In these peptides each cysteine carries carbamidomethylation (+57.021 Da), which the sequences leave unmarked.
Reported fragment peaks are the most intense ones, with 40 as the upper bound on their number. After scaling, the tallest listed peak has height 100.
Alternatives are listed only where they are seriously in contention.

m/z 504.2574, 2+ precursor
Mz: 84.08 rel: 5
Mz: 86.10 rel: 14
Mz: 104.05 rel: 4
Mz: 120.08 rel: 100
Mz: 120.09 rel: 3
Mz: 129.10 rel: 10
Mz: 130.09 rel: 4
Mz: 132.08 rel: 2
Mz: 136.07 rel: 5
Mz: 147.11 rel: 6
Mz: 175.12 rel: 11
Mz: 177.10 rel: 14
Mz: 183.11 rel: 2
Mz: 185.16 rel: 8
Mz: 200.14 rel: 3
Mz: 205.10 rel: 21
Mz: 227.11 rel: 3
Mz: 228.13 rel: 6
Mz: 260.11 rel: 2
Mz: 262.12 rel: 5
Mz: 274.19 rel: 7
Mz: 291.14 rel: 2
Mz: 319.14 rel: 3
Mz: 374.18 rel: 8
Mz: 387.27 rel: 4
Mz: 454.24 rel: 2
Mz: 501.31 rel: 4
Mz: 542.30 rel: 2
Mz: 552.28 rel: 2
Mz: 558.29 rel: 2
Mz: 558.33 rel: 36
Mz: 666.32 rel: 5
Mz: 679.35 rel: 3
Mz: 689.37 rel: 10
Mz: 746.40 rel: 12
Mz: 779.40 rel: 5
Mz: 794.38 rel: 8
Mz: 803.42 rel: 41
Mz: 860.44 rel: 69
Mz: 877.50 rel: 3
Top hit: FGGGMGNIVR (secure, 99%)
Mods: none
Molecular formula: C43H70N14O12S
Calculated mass: 1006.5018 Da
Share of listed intensity explained: 80%
Cleavages seen: 9 of 9
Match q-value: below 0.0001
Neutral mass: 1006.500 Da
Residues whose order the peaks leave open: none
Ions assigned: 120.08 is immonium F, 860.44 is y9, 803.42 is y8, 558.33 is y5, 205.10 is b2, 177.10 is a2, 86.10 is immonium L/I, 746.40 is y7, 175.12 is y1, 689.37 is y6, 274.19 is y2, 228.13 is internal NI, 262.12 is b3, 104.05 is immonium M, 501.31 is y4, 387.27 is y3, 319.14 is b4, 200.14 is internal NI-CO, 291.14 is a4

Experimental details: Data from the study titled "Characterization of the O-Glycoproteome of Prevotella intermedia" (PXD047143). Taxonomy: Prevotella intermedia ATCC 25611 = DSM 20706. Experimental condition: strain: ATCC 25611. enzyme=trypsin. The instrument used was Orbitrap Fusion Lumos.